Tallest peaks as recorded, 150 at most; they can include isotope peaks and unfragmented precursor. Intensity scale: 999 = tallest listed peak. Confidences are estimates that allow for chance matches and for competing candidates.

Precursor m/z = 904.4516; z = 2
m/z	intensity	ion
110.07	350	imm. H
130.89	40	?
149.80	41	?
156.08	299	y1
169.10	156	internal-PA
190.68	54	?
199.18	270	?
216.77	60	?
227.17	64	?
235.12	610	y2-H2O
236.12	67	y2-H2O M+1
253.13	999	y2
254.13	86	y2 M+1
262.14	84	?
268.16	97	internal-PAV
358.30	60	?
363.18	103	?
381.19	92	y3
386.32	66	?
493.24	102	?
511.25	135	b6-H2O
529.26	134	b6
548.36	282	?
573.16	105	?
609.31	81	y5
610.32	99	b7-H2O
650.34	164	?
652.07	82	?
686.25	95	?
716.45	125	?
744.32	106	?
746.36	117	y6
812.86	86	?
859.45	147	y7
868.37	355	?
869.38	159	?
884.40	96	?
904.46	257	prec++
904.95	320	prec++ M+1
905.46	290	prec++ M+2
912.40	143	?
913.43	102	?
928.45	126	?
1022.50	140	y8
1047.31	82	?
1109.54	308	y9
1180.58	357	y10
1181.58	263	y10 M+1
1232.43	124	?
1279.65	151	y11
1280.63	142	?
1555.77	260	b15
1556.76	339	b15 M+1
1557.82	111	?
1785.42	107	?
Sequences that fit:
1. SSSPAVVASYLHEVQPH - near certain, 99%
Modifications: none; Molecular formula: C80H122N22O26; Precursor error: -0.8 ppm; Organism: Homo sapiens; Order not shown by the fragments: S1-V6, E13-V14

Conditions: Sample from Homo sapiens. Fragmentation method: HCD.